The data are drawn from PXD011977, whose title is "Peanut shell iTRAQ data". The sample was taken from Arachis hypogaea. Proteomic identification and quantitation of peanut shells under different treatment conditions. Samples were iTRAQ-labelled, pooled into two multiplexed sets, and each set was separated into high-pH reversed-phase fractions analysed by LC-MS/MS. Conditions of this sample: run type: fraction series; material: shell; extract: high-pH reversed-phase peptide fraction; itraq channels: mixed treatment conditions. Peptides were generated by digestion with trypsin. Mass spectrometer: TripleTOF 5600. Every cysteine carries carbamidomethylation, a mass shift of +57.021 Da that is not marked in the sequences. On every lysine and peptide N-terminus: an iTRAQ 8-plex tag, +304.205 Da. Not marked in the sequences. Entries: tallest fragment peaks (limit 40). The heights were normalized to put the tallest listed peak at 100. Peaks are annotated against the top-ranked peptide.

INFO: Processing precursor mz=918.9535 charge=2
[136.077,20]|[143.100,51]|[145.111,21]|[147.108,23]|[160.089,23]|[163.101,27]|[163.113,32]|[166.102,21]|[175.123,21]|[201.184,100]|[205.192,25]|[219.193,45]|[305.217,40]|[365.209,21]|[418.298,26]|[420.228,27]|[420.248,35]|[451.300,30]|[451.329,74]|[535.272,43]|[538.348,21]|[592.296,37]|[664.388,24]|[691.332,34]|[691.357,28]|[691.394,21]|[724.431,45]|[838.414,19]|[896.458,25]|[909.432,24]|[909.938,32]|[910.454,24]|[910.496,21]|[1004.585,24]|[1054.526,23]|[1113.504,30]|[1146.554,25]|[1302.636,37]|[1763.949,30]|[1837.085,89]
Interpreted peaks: b1 420.248, b2 535.272, b3 592.296, b4 691.357, y3 724.431, b5 838.414, p-H2O 2+ 909.938, p-NH3 2+ 910.454, b7 1113.504, y6 1146.554, y8 1302.636
Proposed sequence: DDGVFCDSWK
Match confidence: 0.99
Modified residues: only the fixed ones; Molecular formula: C67[13C]14H121N19[15N]2O25S; Monoisotopic mass: 1835.8974 Da; Share of listed intensity explained: 27%; Cleavages seen: 6 of 9; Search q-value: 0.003; Measured neutral mass: 1835.892 Da; Termini: one end was not made by the enzyme; Residues the ladder does not order: C6-D7, S8-K10